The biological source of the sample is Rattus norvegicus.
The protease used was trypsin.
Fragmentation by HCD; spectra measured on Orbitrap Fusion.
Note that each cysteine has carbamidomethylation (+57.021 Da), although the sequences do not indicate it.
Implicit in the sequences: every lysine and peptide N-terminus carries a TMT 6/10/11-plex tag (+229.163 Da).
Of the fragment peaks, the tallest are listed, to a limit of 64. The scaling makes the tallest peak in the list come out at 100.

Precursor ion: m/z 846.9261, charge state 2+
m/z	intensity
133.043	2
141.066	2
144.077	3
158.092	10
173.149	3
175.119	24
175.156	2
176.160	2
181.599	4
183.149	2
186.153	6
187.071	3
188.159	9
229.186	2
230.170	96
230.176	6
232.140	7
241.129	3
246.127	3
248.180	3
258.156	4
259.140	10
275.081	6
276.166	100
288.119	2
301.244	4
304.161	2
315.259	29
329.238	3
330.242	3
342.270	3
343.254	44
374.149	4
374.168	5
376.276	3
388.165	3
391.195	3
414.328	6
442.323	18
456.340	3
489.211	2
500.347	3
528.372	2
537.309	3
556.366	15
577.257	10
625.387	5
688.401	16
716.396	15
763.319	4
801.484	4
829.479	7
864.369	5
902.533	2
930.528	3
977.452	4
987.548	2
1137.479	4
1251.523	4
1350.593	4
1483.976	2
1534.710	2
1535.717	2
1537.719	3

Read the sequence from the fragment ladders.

Taking the precursor at m/z 846.9261 with its charge of 2+, we get a neutral mass of 1691.838 Da.

y-ion series, C-terminus onward, starting at 19.018 (water plus a proton):
y1 175.119: +156.101 = R
y2 276.166: +101.047 = T
y3 391.195: +115.029 = D
y ion 577.257: +186.062 = possibly W, or A + D, or E + G
y ion 763.319: +186.062 = possibly W, or A + D, or E + G
y ion 864.369: +101.050 = T
y ion 977.452: +113.083 = L/I
y ion 1137.479: +160.027 = C(+57.02)
y ion 1251.523: +114.044 = N
y ion 1350.593: +99.070 = V
Subtracting the last y ion from MH+: 342.25 = L/I with the terminal +229.16

Beginning at a proton (1.007), read the b ions from the N-terminus:
b1 343.254: +342.247 = L/I with the terminal +229.16
b2 442.323: +99.069 = V
b3 556.366: +114.043 = N
b4 716.396: +160.030 = C(+57.02)
b5 829.479: +113.083 = L/I
b6 930.528: +101.049 = T
b7 987.548: +57.020 = G

From b 987.548, y 577.257 and the neutral mass: 129.05 = E

That gives LVNCLTGE<186.062>DTR; these steps do not settle the rest. Read L as L or I.

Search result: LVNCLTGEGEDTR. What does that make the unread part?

186.062: GE, 186.064 by calculation
The whole peptide comes to 1691.835 Da, against 1691.838 measured.

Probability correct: 99%
Peak identities:
y2 276.166
intact tag 230.170
b1 343.254
a1 315.259
y1 175.119
b2 442.323
a4 688.401
b4 716.396
b3 556.366
y5 577.257
y1-NH3 158.092
y2-NH3 259.140
b5 829.479
NC internal 275.081
a2 414.328
y8 864.369
y3-NH3 374.168
VNC internal 374.149
y12 1350.593
y2-H2O 258.156
a5 801.484
y10 1137.479
y11 1251.523
y7 763.319
y9 977.452
b6 930.528
NCL internal 388.165
GE internal 187.071
y3 391.195
b7 987.548
TGE internal 288.119
a3 528.372
a6 902.533
C(cam) immonium 133.043
NCLT internal 489.211